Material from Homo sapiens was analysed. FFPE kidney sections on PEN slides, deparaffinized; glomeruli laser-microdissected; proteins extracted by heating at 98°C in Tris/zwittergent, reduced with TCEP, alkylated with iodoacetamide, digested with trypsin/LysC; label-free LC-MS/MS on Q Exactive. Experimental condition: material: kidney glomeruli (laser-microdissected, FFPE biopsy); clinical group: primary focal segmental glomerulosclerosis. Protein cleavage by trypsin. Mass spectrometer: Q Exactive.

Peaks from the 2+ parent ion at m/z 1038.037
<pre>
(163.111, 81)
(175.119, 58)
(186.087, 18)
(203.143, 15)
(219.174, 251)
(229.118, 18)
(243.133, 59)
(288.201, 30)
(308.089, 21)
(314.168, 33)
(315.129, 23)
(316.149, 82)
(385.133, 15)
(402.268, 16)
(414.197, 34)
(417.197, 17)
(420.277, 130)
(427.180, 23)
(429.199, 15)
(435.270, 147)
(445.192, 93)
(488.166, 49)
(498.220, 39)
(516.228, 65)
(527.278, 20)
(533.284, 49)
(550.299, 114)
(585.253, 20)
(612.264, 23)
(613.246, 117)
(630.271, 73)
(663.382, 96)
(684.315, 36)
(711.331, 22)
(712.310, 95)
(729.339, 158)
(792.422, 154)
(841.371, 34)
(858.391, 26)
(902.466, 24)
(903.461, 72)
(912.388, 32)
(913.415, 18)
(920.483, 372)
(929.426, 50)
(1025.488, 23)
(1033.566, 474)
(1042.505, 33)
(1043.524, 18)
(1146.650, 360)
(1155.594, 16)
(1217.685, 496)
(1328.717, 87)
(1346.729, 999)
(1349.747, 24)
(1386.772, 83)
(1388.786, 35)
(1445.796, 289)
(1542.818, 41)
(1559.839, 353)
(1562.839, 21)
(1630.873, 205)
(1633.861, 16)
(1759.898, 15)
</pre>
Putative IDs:
1. SDLEANVEALIQEIDFLR [very strong]
Mods: none | Chemical formula: C91H147N23O32 | Stretches of unproven order: S1-L3
Fragment annotation: 175.119 is y1 | 288.201 is y2 | 435.270 is y3 | 550.299 is y4 | 663.382 is y5 | 792.422 is y6 | 920.483 is y7 | 1033.566 is y8 | 1146.650 is y9 | 1217.685 is y10 | 1346.729 is y11 | 1445.796 is y12 | 1559.839 is y13 | 1630.873 is y14 | 316.149 is b3 | 445.192 is b4 | 516.228 is b5 | 630.271 is b6 | 729.339 is b7 | 929.426 is b9 | 1042.505 is b10 | 1155.594 is b11 | 902.466 is y7-H2O | 903.461 is y7-NH3 | 1328.717 is y11-H2O | 1542.818 is y13-NH3 | 427.180 is b4-H2O | 498.220 is b5-H2O | 612.264 is b6-H2O | 613.246 is b6-NH3 | 711.331 is b7-H2O | 712.310 is b7-NH3 | 912.388 is b9-NH3 | 417.197 is a4 | 186.087 is int. AN | 229.118 is int. DL | 243.133 is int. LE | 314.168 is int. LEA | 315.129 is int. EAN | 414.197 is int. EANV | 429.199 is int. DLEA